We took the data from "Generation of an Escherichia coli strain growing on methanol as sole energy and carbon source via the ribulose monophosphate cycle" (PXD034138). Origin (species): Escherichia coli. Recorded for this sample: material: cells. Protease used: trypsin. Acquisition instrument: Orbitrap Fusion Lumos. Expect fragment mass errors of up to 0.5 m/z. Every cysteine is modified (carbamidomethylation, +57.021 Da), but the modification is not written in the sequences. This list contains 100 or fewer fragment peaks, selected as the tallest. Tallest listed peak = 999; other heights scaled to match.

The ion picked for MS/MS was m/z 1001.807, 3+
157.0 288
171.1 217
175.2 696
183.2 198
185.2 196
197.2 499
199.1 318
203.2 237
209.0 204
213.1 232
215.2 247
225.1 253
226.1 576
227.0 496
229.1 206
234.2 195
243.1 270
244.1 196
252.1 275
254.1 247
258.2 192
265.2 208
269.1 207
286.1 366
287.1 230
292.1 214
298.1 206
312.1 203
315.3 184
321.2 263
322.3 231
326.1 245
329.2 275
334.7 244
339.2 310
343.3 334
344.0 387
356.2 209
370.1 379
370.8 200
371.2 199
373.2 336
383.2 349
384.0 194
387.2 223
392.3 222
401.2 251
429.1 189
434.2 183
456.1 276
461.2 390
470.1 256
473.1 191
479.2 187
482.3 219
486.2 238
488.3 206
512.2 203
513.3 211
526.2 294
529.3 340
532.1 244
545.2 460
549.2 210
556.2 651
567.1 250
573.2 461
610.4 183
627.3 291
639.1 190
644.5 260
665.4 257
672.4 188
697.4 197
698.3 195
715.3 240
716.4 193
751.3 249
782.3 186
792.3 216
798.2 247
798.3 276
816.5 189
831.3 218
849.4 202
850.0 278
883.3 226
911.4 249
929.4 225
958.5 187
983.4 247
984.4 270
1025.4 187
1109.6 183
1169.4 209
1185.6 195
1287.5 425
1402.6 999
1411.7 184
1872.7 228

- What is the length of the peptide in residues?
  A total of 25 residues.

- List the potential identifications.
    TERGEPQINFDDIELDDTDDRRPTR	0.99

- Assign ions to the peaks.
  157.0 = y_1-H2O; 175.2 = y_1; 203.2 = a_2; 213.1 = b_2-H2O; 265.2 = y_4^2; 343.3 = y_5^2; 356.2 = y_3-NH3; 370.1 = b_3-NH3; 373.2 = y_3; 387.2 = b_3; 513.3 = b_9^2; 529.3 = y_4; 545.2 = a_5; 556.2 = b_5-NH3; 573.2 = b_5; 644.5 = b_11^2; 798.3 = b_7; 850.0 = y_14-H2O^2; 911.4 = b_8; 1025.4 = b_9; 1287.5 = b_11; 1402.6 = b_12; 1872.7 = b_16

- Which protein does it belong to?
  Cell division protein DamX (damX, Q8X826), residues 32 to 56.

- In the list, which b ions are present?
  b3, b5, b7, b8, b9, b11, b12 and b16.

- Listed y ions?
  y1, y3, y4 and y5.